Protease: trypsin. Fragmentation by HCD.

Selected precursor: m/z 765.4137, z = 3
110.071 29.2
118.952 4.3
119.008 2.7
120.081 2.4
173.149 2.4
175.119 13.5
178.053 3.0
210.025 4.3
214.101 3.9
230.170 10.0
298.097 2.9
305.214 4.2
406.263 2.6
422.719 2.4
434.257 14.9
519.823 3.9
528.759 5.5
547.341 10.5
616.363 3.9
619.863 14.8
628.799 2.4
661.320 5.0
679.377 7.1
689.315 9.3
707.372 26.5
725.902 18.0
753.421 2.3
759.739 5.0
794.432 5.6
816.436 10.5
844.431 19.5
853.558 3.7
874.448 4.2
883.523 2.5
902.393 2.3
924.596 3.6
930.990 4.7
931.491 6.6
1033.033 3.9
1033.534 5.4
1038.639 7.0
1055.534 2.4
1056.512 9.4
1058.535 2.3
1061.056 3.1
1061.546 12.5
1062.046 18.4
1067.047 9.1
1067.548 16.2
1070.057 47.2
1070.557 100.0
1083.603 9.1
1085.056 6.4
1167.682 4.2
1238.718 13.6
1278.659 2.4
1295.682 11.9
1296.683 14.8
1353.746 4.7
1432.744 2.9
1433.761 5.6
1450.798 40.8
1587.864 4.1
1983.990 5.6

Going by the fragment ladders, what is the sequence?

The precursor m/z of 765.4137 at charge 3+ translates to a neutral mass of 2293.219 Da.

y-ion ladder, read starting at the C-terminus, from H2O plus a proton (19.018):
y1 175.119: +156.101 = R
y 853.558: +678.439 = a gap, left open
y 924.596: +71.038 = A
y 1038.639: +114.043 = N
y 1167.682: +129.043 = E
y 1238.718: +71.036 = A
y 1353.746: +115.028 = D
y 1450.798: +97.052 = P
y 1587.864: +137.066 = H
The whole peptide (MH+) lies 706.36 above the last y ion, matching a gap, left open

b ladder as read from the N-terminus, with a proton (1.007) as the base:
b1 434.257: +433.250 = E with the terminal +304.21
b2 547.341: +113.084 = L/I
b3 707.372: +160.031 = C(+57.02)
b4 844.431: +137.059 = H
b6 1056.512: +212.081 = tentatively D + P, order unknown

Putting the steps together: (+304.21)-ELC(+57.02)HPDAENA{678.439}R. This is not a full sequence. Any L could be I.

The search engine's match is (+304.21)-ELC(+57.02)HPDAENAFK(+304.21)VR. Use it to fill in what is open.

FK(+304.21)V accounts for the 678.439 gap (calc. 678.439).
Whole peptide: calculated 2293.213 Da, measured 2293.219.

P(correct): 0.99
Peak labels: y_10 at 1450.798, imm. H at 110.071, b_3 at 707.372, b_4 at 844.431, y_10^2 at 725.902, b_1 at 434.257, y_8^2 at 619.863, y_8 at 1238.718, y_1 at 175.119, b_2 at 547.341, a_4 at 816.436, b_6 at 1056.512, a_3 at 679.377, y_6 at 1038.639, y_13^2 M+1 at 931.491, y_10-NH3 at 1433.761, y_11^2 at 794.432, b_6^2 at 528.759, precursor-NH3^3 at 759.739, y_9 at 1353.746, y_13^2 at 930.990, y_12^2 at 874.448, whole tag at 305.214, y_7 at 1167.682, y_11 at 1587.864, y_6^2 at 519.823, y_4 at 853.558, y_5 at 924.596, internal C(+57.02)H at 298.097, a_1 at 406.263, imm. F at 120.081, b_4^2 at 422.719, b_8^2 at 628.799